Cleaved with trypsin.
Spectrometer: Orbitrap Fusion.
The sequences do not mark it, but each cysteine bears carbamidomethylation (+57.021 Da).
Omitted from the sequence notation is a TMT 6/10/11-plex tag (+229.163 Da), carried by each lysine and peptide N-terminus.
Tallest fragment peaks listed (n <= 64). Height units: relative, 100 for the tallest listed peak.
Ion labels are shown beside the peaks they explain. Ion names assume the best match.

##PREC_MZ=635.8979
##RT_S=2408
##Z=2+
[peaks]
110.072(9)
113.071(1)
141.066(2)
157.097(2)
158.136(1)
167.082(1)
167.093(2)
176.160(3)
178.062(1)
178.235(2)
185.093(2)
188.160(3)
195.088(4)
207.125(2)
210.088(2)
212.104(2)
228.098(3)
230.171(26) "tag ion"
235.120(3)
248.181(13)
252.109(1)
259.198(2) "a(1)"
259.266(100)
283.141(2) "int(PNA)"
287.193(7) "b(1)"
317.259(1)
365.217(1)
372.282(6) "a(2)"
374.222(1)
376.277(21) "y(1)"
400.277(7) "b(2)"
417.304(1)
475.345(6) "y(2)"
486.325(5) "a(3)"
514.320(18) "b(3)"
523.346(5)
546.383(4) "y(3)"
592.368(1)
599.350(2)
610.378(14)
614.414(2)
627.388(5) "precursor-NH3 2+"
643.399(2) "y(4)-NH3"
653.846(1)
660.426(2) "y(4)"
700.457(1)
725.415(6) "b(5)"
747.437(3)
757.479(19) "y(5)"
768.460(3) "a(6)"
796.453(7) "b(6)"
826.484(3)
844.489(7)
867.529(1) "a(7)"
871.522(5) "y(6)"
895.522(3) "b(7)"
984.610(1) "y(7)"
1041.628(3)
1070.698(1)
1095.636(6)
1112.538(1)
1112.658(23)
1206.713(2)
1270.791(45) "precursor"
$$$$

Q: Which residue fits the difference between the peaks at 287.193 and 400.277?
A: For a gap of 113.084, the match is leucine or isoleucine (L/I), with residue mass 113.084.

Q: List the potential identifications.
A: GLNPNAVK [confident, 99%]

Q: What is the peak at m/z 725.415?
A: The peak at m/z 725.415 is the ion b(5), which here means the first 5 residues (GLNPN), charge 1+.

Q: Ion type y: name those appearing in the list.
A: y1, y2, y3, y4, y5, y6 and y7.

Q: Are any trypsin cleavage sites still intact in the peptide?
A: No site was missed.